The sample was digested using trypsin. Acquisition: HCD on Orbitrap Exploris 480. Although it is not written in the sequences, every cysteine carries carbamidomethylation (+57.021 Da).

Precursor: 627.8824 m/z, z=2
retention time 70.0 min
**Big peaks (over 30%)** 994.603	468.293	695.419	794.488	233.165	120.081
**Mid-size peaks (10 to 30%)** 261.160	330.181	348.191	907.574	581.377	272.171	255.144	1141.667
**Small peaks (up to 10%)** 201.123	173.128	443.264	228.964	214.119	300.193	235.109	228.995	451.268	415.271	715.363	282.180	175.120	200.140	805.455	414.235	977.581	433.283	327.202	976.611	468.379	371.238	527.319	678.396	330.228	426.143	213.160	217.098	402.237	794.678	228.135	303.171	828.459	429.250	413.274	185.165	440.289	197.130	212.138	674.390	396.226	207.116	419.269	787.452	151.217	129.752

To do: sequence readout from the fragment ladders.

The neutral mass calculated from the precursor m/z 627.8824 and charge 2+ is 1253.750 Da.

y ions, from the C-terminus, starting at water plus a proton (19.018):
y1 175.120: +156.102 = R
y2 272.171: +97.051 = P
y3 371.238: +99.067 = V
y4 468.293: +97.055 = P
y5 581.377: +113.084 = L/I
y6 695.419: +114.042 = N
y7 794.488: +99.069 = V
y8 907.574: +113.086 = L/I
y9 994.603: +87.029 = S
y10 1141.667: +147.064 = F
From the final y ion to the whole peptide (MH+): 113.09 = L/I

b ladder (N-terminus first), start = proton (1.007):
b2 261.160: +260.153 = possibly F + L/I
b3 348.191: +87.031 = S
b? 674.390: +326.199 = a gap, left open

The spectrum matches LFSLVNIPVPR, whose calculated mass is 1253.750 Da. These steps cannot tell L from I.

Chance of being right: 99%
Explained peaks: 120.081 -> immonium F | 173.128 -> int SL-CO | 175.120 -> y1 | 185.165 -> int LV-CO | 197.130 -> int PV | 200.140 -> int NI-CO | 201.123 -> int SL | 213.160 -> int LV | 214.119 -> int VN | 217.098 -> int FS-H2O | 228.135 -> int NI | 233.165 -> a2 | 235.109 -> int FS | 255.144 -> y2-NH3 | 261.160 -> b2 | 272.171 -> y2 | 282.180 -> int SLV-H2O | 300.193 -> int SLV | 327.202 -> int LVN | 330.181 -> b3-H2O | 348.191 -> b3 | 371.238 -> y3 | 414.235 -> int SLVN | 440.289 -> int LVNI | 443.264 -> b4-H2O | 451.268 -> y4-NH3 | 468.293 -> y4 | 581.377 -> y5 | 674.390 -> b6 | 678.396 -> y6-NH3 | 695.419 -> y6 | 794.488 -> y7 | 907.574 -> y8 | 977.581 -> y9-NH3 | 994.603 -> y9 | 1141.667 -> y10